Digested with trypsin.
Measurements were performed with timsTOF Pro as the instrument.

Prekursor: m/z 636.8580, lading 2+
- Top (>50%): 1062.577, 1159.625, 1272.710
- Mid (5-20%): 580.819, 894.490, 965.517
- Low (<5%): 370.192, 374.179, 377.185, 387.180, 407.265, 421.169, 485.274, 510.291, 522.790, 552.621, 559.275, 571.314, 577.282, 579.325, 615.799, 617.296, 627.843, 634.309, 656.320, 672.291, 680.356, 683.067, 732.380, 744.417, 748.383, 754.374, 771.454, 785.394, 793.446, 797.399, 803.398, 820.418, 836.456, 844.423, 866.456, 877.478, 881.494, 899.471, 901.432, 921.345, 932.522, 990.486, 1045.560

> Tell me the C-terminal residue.
Residue: lysine (K).

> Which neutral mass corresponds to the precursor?
The m/z less the proton mass (1.00728), all multiplied by 2, is 1271.701 Da.

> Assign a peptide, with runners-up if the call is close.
{"LPPATLTGDFLK": "99%"}

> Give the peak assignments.
m/z 407.265: y3
m/z 421.169: internal TGDF
m/z 522.790: y10-H2O 2+
m/z 571.314: y11-H2O 2+
m/z 627.843: parent-H2O 2+
m/z 680.356: y6
m/z 793.446: y7
m/z 866.456: b9
m/z 877.478: y8-NH3
m/z 894.490: y8
m/z 965.517: y9
m/z 1045.560: y10-NH3
m/z 1062.577: y10
m/z 1159.625: y11
m/z 1272.710: parent

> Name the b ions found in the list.
b9.